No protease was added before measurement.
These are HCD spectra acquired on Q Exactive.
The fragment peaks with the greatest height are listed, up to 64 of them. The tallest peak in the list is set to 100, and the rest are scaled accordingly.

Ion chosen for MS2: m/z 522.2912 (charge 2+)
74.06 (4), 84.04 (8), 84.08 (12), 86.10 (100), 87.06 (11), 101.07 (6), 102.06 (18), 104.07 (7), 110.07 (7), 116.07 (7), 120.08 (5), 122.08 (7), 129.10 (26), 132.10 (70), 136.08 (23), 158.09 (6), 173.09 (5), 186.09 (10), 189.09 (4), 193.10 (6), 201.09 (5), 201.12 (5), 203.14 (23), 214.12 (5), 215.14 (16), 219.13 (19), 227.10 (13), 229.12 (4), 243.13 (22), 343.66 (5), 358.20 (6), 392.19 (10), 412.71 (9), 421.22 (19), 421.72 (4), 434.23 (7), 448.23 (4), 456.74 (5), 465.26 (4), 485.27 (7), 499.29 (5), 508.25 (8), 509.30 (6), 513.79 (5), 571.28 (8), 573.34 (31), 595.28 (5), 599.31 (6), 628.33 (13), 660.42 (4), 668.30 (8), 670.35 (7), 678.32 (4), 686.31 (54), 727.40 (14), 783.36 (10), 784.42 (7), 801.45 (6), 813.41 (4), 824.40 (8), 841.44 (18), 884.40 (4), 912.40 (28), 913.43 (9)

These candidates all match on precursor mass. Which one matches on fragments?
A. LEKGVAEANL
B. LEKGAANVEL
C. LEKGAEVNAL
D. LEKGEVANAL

Candidate C, LEKGAEVNAL.

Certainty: confident
Assigned peaks: 84.04 -> immonium E-H2O, 84.08 -> immonium K-NH3, 86.10 -> immonium L/I, 87.06 -> immonium N, 102.06 -> immonium E, 132.10 -> y1, 158.09 -> internal NA-CO, 173.09 -> internal AE-CO, 186.09 -> internal NA, 201.09 -> internal AE, 201.12 -> internal EV-CO, 203.14 -> y2, 214.12 -> internal VN, 215.14 -> a2, 229.12 -> internal EV, 243.13 -> b2, 412.71 -> b8-NH3²⁺, 421.22 -> b8²⁺, 448.23 -> b9-NH3²⁺, 456.74 -> b9²⁺, 499.29 -> b5, 628.33 -> b6, 727.40 -> b7, 784.42 -> y8-NH3, 801.45 -> y8, 841.44 -> b8